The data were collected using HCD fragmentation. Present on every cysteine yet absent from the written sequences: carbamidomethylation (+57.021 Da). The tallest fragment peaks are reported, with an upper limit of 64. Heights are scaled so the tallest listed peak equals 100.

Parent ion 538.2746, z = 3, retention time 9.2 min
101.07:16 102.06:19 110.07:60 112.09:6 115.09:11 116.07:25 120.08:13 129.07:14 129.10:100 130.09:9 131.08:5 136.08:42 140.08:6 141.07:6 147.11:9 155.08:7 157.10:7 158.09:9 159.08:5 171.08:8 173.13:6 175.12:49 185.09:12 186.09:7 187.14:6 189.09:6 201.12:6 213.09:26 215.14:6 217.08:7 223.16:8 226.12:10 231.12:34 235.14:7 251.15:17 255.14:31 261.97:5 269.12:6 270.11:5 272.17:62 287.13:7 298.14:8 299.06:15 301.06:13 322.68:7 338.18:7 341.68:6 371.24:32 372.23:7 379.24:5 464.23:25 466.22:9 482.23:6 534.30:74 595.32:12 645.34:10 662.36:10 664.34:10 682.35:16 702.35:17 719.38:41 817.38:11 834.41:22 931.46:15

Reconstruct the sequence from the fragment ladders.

Precursor neutral mass is 1611.802 Da (m/z 538.2746, charge state 3+).

For the y series, read from the C-terminus and start from water plus a proton (19.018):
y1 175.12: +156.10 = R
y2 272.17: +97.05 = P
y3 371.24: +99.07 = V
y4 534.30: +163.06 = Y
y5 662.36: +128.06 = Q
y6 719.38: +57.02 = G
y7 834.41: +115.03 = D
y8 931.46: +97.05 = P
Intact peptide (MH+) less the final y ion: 681.35 = unidentified residues

For the b series, read from the N-terminus and start from a proton (1.007):
b2 217.08: +216.07 = a gap, perhaps D + T, or E + S
b4 482.23: +265.15 = a gap, perhaps H + K
b5 595.32: +113.09 = L/I
b6 682.35: +87.03 = S

These steps get as far as [216.07][265.15]LSPDGQYVPR, leaving the gaps open. L is written for L/I.

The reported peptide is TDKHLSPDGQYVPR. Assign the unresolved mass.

Gap 216.07 -> TD (216.075)
Gap 265.15 -> KH (265.154)
Calculated mass 1611.801 Da; observed 1611.802 Da.

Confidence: 99%
Fragment assignments:
101.07 → Q immonium
110.07 → H immonium
112.09 → R-NH3 immonium
136.08 → Y immonium
157.10 → internal-SP-CO
158.09 → y1-NH3
173.13 → internal-LS-CO
175.12 → y1
185.09 → internal-SP
186.09 → internal-GQ
189.09 → a2
201.12 → internal-LS
213.09 → internal-PD
217.08 → b2
223.16 → internal-HL-CO
251.15 → internal-HL
255.14 → y2-NH3
270.11 → internal-PDG
272.17 → y2
338.18 → internal-HLS
341.68 → b6++
371.24 → y3
379.24 → internal-KHL
464.23 → b4-H2O
482.23 → b4
534.30 → y4
595.32 → b5
645.34 → y5-NH3
662.36 → y5
664.34 → b6-H2O
682.35 → b6
702.35 → y6-NH3
719.38 → y6
817.38 → y7-NH3
834.41 → y7
931.46 → y8